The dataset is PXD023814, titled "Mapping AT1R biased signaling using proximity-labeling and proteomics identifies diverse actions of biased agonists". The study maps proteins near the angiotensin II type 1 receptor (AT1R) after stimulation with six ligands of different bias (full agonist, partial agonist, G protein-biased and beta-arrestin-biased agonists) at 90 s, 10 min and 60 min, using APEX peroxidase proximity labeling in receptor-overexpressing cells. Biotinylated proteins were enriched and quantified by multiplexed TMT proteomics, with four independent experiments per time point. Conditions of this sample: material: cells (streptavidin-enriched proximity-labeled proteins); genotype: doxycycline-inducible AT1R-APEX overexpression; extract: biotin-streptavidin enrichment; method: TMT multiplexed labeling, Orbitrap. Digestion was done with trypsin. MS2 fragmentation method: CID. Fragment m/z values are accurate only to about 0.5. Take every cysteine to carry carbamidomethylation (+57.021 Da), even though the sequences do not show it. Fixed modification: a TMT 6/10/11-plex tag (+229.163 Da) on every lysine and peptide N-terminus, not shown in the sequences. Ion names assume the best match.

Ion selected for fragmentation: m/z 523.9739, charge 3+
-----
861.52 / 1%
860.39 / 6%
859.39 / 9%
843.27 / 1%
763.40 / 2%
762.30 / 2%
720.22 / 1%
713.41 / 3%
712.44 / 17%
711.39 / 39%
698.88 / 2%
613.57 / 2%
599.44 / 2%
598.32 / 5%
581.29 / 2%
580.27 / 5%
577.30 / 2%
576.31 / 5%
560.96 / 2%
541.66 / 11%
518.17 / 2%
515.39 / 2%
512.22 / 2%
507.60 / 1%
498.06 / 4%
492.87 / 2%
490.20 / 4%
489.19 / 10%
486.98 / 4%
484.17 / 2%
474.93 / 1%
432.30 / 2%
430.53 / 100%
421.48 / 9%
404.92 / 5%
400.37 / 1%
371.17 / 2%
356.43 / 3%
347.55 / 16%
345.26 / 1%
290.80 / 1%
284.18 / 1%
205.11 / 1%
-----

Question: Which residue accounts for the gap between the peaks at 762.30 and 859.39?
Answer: The gap equals 97.09 and corresponds to proline (P), which has a residue mass of 97.05.

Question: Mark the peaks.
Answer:
489.19: y5
576.31: y6
762.30: y7
859.39: y8
430.53: y8²⁺
486.98: y9²⁺
598.32: b4
711.39: b5
404.92: b6²⁺
541.66: b8²⁺
698.88: b12²⁺
580.27: b4-H2O
421.48: y8-H2O²⁺ or y8-NH3²⁺
490.20: y5 13C
577.30: y6 13C
581.29: b4-H2O 13C
599.44: b4 13C
712.44: b5 13C
860.39: y8 13C

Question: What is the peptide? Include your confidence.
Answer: GIPTLPWSGSGLR (confidence 90%)

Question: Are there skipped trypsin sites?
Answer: Zero missed sites.

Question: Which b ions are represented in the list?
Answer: b4, b5, b6, b8 and b12.

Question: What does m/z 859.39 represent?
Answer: Assignment for m/z 859.39: y8, i.e. the last 8 residues (PWSGSGLR), charge 1+.

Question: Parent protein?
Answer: Acetyl-CoA carboxylase 1 (ACACA, Q13085), residues 254 to 266.